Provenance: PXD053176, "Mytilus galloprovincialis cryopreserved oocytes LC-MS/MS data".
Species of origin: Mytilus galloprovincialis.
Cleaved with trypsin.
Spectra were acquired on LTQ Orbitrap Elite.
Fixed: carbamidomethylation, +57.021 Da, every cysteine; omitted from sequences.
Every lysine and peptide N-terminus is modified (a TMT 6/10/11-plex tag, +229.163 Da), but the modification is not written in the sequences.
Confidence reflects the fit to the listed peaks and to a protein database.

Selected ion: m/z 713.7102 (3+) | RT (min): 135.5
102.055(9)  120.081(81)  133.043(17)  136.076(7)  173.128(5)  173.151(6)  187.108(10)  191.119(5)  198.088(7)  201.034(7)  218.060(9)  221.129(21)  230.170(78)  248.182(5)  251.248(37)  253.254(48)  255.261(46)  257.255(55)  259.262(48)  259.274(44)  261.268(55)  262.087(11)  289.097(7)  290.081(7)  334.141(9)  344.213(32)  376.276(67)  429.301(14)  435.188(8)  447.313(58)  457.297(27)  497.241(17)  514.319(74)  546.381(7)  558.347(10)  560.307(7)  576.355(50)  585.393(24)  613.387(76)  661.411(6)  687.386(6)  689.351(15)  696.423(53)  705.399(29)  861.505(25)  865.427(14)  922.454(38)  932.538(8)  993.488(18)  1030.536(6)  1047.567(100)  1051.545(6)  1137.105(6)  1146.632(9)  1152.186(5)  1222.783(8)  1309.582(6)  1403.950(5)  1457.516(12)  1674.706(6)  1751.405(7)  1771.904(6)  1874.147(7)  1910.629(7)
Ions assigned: {"y1": 376.28, "y2": 447.31, "y3": 576.36, "y4": 705.40, "y5": 865.43, "y6": 922.45, "y7": 993.49, "b1": 344.21, "b2": 457.30, "b3": 514.32, "b4": 613.39, "b6": 861.51, "b7": 932.54, "b8": 1047.57, "b9": 1146.63, "y3-H2O": 558.35, "y4-H2O": 687.39, "b5-H2O": 696.42, "b8-NH3": 1030.54, "a2": 429.30, "a4": 585.39, "int. GC": 218.06, "int. CE-CO": 262.09, "int. AGC": 289.10, "int. CE": 290.08, "int. FAD": 334.14, "int. TFAD": 435.19, "immonium E": 102.06, "immonium F": 120.08, "immonium C(cam)": 133.04, "cleaved tag": 230.17}
Candidate: NIGVTFADVAGCEEAK
Confidence: confident
Modifications: only the fixed ones
Error: +0.2 ppm
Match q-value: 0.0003
Protein's organism: Mytilus galloprovincialis
Observed mass: 2138.109 Da
Order not shown by the fragments: T5-F6